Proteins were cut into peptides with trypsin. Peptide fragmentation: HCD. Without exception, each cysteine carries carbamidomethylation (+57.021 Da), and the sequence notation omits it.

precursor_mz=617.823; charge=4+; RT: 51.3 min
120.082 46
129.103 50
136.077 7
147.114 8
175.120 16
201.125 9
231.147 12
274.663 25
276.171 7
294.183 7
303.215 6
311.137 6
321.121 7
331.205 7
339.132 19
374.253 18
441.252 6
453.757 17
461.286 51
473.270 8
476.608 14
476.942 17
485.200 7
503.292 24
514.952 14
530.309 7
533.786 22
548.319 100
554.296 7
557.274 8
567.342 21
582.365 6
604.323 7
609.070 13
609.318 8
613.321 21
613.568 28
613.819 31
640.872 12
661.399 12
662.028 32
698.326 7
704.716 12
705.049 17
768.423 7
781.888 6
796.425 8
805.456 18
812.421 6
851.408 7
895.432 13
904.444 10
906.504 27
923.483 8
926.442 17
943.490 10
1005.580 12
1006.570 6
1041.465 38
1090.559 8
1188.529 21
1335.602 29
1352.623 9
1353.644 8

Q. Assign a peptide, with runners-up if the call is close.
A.
1. [Gln->pyro-Glu]-QGSTQGRLDDFFKVTGSLSSAKR - confident

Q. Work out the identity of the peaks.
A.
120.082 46 imm F
129.103 50 unknown
136.077 7 unknown
147.114 8 unknown
175.120 16 y1
201.125 9 internal-VT
231.147 12 y4(2+)
274.663 25 y5(2+)
276.171 7 internal-FK
294.183 7 unknown
303.215 6 y2
311.137 6 unknown
321.121 7 unknown
331.205 7 y6(2+)
339.132 19 b4-H2O
374.253 18 y3
441.252 6 unknown
453.757 17 y9(2+)
461.286 51 y4
473.270 8 unknown
476.608 14 y13(3+)
476.942 17 y13(3+)+i
485.200 7 b5
503.292 24 y10(2+)
514.952 14 y14(3+)
530.309 7 y5-H2O
533.786 22 unknown
548.319 100 y5
554.296 7 unknown
557.274 8 unknown
567.342 21 y11(2+)
582.365 6 unknown
604.323 7 unknown
609.070 13 unknown
609.318 8 unknown
613.321 21 p-H2O(4+)
613.568 28 p-NH3(4+)
613.819 31 p-NH3(4+)+i
640.872 12 y12(2+)
661.399 12 y6
662.028 32 y18(3+)
698.326 7 b7
704.716 12 y19(3+)
705.049 17 y19(3+)+i
768.423 7 unknown
781.888 6 b14(2+)
796.425 8 unknown
805.456 18 y8
812.421 6 unknown
851.408 7 unknown
895.432 13 b17-H2O(2+)
904.444 10 b17(2+)
906.504 27 y9
923.483 8 unknown
926.442 17 b9
943.490 10 unknown
1005.580 12 y10
1006.570 6 unknown
1041.465 38 b10
1090.559 8 unknown
1188.529 21 b11
1335.602 29 b12
1352.623 9 unknown
1353.644 8 unknown

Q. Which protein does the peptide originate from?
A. Flap endonuclease 1 (FEN1, P39748), residues 333 to 355.

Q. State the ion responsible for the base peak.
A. m/z 548.319 = y5; the last 5 residues (SSAKR), charge 1+.